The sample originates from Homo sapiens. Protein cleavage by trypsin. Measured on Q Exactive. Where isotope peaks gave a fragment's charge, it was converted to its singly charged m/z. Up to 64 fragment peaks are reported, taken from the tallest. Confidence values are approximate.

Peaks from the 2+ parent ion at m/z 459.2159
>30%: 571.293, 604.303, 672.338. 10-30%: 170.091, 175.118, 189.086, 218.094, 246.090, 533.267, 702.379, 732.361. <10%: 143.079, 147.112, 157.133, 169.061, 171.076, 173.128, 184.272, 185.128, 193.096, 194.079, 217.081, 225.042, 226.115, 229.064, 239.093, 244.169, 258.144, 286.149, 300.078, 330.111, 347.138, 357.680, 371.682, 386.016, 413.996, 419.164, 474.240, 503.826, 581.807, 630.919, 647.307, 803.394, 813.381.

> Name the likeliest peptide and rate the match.
NMTPGQNR
Estimated probability: 99%

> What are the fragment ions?
175.118: y1
474.240: y4
571.293: y5
286.149: y5^2
672.338: y6
246.090: b2
347.138: b3
229.064: b2-17
330.111: b3-17
218.094: a2

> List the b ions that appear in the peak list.
b2 and b3.

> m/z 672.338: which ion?
That peak, m/z 672.338, is y6: the last 6 residues (TPGQNR), charge 1+.

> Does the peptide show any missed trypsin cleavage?
The peptide contains none.

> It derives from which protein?
Nuclear pore complex protein Nup153 (NUP153, P49790), residues 411 to 418.